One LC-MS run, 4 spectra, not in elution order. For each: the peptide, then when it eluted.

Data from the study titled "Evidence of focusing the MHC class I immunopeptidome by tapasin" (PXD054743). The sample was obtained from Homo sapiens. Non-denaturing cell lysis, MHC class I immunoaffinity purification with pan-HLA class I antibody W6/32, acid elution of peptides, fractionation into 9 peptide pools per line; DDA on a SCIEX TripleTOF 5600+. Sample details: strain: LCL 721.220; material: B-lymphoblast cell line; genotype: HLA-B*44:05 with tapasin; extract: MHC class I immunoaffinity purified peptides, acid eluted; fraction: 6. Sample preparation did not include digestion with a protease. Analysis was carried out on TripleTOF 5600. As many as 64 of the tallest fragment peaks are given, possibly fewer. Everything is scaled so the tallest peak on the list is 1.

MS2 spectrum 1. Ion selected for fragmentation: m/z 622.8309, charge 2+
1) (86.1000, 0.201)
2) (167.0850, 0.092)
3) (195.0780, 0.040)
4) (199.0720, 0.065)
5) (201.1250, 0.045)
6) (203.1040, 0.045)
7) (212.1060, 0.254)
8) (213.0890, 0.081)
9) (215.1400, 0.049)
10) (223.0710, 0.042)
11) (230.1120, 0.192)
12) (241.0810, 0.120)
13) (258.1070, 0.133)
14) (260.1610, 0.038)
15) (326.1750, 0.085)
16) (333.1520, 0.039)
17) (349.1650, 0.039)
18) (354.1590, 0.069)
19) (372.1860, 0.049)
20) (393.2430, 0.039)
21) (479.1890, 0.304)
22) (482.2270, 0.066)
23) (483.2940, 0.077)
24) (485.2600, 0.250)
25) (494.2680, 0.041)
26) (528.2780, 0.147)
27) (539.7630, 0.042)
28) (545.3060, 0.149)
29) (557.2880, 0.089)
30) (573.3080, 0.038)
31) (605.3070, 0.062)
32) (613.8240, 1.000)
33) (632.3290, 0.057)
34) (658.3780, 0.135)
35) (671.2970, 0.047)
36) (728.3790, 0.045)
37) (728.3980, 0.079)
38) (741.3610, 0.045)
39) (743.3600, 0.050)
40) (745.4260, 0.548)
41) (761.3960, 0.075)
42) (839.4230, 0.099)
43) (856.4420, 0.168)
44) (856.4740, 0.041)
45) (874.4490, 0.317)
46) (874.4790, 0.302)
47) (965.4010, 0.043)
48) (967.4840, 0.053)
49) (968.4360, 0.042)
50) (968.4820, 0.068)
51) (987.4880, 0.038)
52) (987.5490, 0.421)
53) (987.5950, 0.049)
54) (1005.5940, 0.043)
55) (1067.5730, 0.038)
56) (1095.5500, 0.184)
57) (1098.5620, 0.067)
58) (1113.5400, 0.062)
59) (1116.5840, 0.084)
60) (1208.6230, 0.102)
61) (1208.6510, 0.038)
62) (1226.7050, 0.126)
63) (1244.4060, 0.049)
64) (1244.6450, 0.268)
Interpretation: QELESLREQL (99%)
What each peak is: 230.11 = a_2+, 241.08 = b_2-NH3+, 258.11 = b_2+, 260.16 = y_2+, 354.16 = b_3-NH3+, 482.23 = b_4-H2O+, 485.26 = y_8-H2O++, 494.27 = y_8++, 528.28 = y_4-NH3+, 545.31 = y_4+, 557.29 = b_9++, 613.82 = precursor-H2O++, 658.38 = y_5+, 728.40 = y_6-NH3+, 745.43 = y_6+, 839.42 = b_7-NH3+, 856.44 = b_7+, 874.45 = y_7+, 967.48 = b_8-H2O+, 968.48 = b_8-NH3+, 987.55 = y_8+, 1095.55 = b_9-H2O+, 1098.56 = y_9-H2O+, 1113.54 = b_9+, 1116.58 = y_9+, 1244.65 = precursor+
RT (min): 42.8

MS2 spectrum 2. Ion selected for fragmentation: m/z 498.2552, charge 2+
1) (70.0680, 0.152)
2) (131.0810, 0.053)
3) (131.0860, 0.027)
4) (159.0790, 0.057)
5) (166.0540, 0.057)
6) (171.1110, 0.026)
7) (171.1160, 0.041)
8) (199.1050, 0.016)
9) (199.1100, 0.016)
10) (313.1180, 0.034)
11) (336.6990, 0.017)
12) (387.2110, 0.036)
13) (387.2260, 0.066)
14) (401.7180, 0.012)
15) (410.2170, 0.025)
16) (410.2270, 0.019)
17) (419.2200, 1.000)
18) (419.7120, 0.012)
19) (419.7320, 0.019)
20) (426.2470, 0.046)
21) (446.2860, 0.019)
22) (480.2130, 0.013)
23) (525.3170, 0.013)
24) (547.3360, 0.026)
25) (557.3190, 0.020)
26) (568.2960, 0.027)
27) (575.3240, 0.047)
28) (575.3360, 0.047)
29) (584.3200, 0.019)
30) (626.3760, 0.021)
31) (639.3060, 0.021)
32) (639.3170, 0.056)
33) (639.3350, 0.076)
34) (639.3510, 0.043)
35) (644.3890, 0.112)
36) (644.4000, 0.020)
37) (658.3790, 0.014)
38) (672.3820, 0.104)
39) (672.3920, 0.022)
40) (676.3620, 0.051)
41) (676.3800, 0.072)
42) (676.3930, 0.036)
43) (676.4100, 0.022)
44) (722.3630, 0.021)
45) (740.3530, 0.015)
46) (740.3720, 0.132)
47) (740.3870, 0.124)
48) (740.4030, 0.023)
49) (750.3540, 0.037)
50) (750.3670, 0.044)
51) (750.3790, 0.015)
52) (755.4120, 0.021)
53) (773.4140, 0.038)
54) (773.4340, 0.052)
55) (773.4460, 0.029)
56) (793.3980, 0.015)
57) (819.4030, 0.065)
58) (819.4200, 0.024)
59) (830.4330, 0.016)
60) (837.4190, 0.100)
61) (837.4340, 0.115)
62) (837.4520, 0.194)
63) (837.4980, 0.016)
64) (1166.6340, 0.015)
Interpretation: SAPTARVFM(+15.99) (99%)
What each peak is: 131.08 = a_2+, 159.08 = b_2+, 166.05 = y_1+, 199.11 = internal-PT, 313.12 = y_2+, 410.22 = y_7-H2O++, 419.22 = y_7++, 426.25 = internal-PTAR, 525.32 = internal-PTARV, 568.30 = y_4+, 575.34 = y_5-CH4SO+, 584.32 = b_6+, 639.34 = y_5+, 672.38 = internal-PTARVF, 676.38 = y_6-CH4SO+, 722.36 = y_6-H2O+, 740.37 = y_6+, 773.43 = y_7-CH4SO+, 819.42 = y_7-H2O+, 837.43 = y_7+
RT (min): 30.5

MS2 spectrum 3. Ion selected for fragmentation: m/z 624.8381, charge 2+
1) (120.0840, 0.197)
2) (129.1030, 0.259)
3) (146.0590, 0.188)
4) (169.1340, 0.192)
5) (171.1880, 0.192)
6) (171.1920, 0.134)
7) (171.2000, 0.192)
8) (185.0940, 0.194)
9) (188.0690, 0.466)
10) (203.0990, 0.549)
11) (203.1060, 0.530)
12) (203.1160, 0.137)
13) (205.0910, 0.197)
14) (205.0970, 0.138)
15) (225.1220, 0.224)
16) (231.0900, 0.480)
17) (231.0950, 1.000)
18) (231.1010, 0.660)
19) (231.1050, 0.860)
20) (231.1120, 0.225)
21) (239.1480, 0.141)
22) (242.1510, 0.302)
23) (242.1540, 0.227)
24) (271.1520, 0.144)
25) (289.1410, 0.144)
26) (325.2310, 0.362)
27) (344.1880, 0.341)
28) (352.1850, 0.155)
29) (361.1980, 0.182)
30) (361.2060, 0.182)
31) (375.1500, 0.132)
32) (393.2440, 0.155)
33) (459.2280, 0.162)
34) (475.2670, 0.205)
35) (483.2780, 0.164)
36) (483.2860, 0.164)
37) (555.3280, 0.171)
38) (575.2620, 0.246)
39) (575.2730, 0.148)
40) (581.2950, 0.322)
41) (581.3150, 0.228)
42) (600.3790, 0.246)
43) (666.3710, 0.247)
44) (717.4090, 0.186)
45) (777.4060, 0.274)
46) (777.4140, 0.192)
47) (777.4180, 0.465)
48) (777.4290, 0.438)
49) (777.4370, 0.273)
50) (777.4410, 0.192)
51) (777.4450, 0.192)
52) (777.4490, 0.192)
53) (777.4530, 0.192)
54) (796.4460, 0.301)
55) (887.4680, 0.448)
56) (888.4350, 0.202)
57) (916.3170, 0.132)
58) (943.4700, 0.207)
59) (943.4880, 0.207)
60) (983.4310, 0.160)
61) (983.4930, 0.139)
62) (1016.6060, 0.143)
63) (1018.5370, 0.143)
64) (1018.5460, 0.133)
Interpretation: TELQPVKTFW (98%)
What each peak is: 203.11 = a_2+, 205.10 = y_1+, 231.10 = b_2+, 344.19 = b_3+, 581.32 = y_4+, 777.43 = y_6+, 796.45 = b_7+, 887.47 = y_7-H2O+
RT (min): 52.6

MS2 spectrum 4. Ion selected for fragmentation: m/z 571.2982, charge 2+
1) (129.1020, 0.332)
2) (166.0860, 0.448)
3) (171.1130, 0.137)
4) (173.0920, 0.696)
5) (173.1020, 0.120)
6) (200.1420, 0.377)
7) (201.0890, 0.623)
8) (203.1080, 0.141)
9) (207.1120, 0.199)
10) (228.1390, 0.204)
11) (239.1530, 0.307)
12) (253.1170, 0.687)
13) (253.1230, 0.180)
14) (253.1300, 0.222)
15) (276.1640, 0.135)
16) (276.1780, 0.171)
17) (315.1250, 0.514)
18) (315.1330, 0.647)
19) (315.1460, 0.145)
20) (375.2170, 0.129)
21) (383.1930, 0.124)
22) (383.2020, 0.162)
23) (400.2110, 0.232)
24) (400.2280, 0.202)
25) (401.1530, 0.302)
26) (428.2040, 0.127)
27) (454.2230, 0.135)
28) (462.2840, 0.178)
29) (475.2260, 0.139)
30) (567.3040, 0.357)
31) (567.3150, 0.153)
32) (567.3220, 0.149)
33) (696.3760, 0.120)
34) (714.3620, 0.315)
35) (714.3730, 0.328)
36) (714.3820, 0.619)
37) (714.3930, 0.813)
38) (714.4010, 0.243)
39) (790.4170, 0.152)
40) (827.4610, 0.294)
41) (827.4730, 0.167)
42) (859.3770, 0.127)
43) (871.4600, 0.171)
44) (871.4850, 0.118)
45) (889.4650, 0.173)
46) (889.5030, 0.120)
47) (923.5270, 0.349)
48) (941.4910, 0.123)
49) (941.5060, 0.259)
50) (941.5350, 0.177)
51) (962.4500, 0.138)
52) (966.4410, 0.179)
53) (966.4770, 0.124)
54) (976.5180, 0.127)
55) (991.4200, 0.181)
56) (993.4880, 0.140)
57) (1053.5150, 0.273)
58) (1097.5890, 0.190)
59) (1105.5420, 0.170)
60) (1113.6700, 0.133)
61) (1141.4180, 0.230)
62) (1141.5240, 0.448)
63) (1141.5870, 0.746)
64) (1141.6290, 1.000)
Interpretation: AENIFKSVSF (99%)
What each peak is: 166.09 = y_1+, 173.09 = a_2+, 201.09 = b_2+, 253.12 = y_2+, 315.13 = b_3+, 567.32 = y_5+, 696.38 = y_6-H2O+, 714.38 = y_6+, 790.42 = b_7+, 827.46 = y_7+, 871.46 = b_8-H2O+, 889.47 = b_8+, 941.51 = y_8+, 976.52 = b_9+, 1053.52 = y_9-NH3+, 1141.59 = precursor+
RT (min): 53.5